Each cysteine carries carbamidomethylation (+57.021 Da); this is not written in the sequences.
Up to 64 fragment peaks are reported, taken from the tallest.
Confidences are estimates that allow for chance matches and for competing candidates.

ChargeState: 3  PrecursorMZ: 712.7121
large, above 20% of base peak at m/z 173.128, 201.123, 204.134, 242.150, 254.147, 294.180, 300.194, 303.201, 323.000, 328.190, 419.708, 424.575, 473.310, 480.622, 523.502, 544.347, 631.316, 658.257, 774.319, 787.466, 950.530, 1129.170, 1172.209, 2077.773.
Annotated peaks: 173.128 a2, 201.123 b2, 544.347 y6, 303.201 y3, 950.530 y10, 787.466 y9, 631.316 b6, 204.134 y2, 473.310 y5, 300.194 b3, 242.150 internal AGI
Rank 1: TVVMEAVEDIVYGSVAGIVGK
Confidence: 0.90
Alternatives: none in contention
Mods: none
Chemical formula: C95H158N22O31S
Calculated monoisotopic mass: 2135.1184 Da
Mass error: -1.8 ppm
Intensity explained: 59%
Cleavages seen: 9 of 20
Precursor neutral mass: 2135.114 Da

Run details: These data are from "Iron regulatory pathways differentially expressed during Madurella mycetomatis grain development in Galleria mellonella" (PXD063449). Sample species: Madurella mycetomatis. Sample conditions: strain: MM55; material: mycelia; treatment: iron limitation; time: 7 days; medium: iron-deplete yeast nitrogen base with glucose and glutamine, pH 6.5; extract: SDS lysate, FASP tryptic digest. Protease used: trypsin. The peptide ions were fragmented by HCD; the mass spectrometer was Q Exactive.